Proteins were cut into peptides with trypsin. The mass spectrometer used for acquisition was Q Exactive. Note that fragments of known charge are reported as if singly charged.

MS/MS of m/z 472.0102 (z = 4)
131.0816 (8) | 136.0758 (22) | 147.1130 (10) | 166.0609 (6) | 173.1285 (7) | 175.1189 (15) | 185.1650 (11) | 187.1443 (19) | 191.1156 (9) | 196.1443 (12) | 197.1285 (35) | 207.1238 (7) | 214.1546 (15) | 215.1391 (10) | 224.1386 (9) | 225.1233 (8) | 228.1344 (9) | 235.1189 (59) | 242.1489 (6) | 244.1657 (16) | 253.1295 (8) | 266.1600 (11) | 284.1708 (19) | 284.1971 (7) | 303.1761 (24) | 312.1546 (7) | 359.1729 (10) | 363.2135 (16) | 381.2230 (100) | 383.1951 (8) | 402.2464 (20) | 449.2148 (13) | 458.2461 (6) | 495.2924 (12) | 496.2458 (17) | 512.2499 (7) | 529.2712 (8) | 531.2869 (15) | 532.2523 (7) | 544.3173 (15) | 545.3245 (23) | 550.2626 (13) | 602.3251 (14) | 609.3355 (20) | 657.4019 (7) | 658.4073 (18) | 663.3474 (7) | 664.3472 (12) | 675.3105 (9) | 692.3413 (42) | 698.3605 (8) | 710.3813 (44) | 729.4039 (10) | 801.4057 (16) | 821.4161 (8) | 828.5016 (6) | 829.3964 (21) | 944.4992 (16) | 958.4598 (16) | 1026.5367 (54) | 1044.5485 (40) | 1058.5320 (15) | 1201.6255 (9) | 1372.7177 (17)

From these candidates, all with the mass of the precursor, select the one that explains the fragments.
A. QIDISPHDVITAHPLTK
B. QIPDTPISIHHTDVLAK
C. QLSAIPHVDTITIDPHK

Best fit: C
For the b and y ions, the match counts are 2 for A, 3 for B and 10 for C.

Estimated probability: 99%
Peaks accounted for: [(147.1130, "y1"), (284.1708, "y2"), (381.2230, "y3"), (191.1156, "y3++"), (496.2458, "y4"), (609.3355, "y5"), (710.3813, "y6"), (1372.7177, "y12"), (458.2461, "y12+++"), (242.1489, "b2"), (266.1600, "y2-H2O"), (363.2135, "y3-H2O"), (224.1386, "b2-H2O"), (225.1233, "b2-NH3"), (312.1546, "b3-NH3"), (383.1951, "b4-NH3"), (495.2924, "b5-H2O"), (729.4039, "b7-H2O"), (1044.5485, "b10-H2O"), (214.1546, "a2"), (449.2148, "int. PHVD"), (550.2626, "int. PHVDT"), (663.3474, "int. PHVDTI")]